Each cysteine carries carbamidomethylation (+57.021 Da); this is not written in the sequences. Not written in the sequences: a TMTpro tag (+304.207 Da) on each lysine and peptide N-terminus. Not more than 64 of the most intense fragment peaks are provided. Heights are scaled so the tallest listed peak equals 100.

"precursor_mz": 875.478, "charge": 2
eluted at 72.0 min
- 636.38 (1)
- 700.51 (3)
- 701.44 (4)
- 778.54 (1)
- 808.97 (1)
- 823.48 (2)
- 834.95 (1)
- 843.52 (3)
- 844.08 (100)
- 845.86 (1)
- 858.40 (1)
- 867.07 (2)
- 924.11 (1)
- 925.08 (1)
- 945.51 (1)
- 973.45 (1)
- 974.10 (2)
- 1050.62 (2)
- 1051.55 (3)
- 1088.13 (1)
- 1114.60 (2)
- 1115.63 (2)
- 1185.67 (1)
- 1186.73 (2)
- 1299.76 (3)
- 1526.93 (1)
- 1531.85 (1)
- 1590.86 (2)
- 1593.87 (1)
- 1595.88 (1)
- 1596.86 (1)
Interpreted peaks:
m/z 700.51: y7+
m/z 1050.62: b7+
Possible peptides:
  M[Oxidation]LAGLEDVNAGAIR - toss-up
Observed mass: 1748.941 Da

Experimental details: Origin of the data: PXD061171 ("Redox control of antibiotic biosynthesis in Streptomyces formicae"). Taxon: Streptomyces formicae. Proteolysis was carried out with trypsin. Acquired on Orbitrap Eclipse with CID. Fragments were measured at unit resolution, so match them within 0.5 m/z.